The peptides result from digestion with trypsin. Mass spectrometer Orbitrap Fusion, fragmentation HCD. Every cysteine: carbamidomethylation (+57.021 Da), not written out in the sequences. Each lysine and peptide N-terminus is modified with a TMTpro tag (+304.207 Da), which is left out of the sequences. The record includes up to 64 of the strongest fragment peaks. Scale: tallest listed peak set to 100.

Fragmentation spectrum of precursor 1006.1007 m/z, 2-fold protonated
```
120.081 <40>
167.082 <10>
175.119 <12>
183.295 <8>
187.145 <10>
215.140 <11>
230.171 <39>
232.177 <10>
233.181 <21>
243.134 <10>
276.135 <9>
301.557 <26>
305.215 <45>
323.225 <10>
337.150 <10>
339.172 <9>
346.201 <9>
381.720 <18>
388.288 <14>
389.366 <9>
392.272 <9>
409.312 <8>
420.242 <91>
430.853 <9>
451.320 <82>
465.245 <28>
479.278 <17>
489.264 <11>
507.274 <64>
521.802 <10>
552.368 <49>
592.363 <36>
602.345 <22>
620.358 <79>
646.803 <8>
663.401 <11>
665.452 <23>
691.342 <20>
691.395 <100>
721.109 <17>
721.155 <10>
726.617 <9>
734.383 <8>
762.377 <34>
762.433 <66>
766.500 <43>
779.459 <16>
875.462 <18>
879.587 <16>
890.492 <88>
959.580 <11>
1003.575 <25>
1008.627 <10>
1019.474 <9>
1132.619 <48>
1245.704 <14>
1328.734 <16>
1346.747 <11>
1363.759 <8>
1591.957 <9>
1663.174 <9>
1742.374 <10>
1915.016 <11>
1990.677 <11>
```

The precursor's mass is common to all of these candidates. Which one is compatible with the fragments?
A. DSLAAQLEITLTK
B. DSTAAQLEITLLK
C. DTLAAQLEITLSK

Choice A, DSLAAQLEITLTK. Per candidate, the matched b and y ions number 17 for A, 4 for B and 3 for C.

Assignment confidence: 99%
Peak identities: 187.15 IT-CO internal, 215.14 IT internal, 243.13 LE internal, 305.22 intact tag, 420.24 b1, 451.32 y1, 479.28 a2, 489.26 b2-H2O, 507.27 b2, 552.37 y2, 592.36 a3, 602.35 b3-H2O, 620.36 b3, 663.40 a4, 665.45 y3, 691.40 b4, 762.43 b5, 766.50 y4, 879.59 y5, 890.49 b6, 1003.58 b7, 1008.63 y6, 1132.62 b8, 1245.70 b9, 1328.73 b10-H2O, 1346.75 b10, 1591.96 y12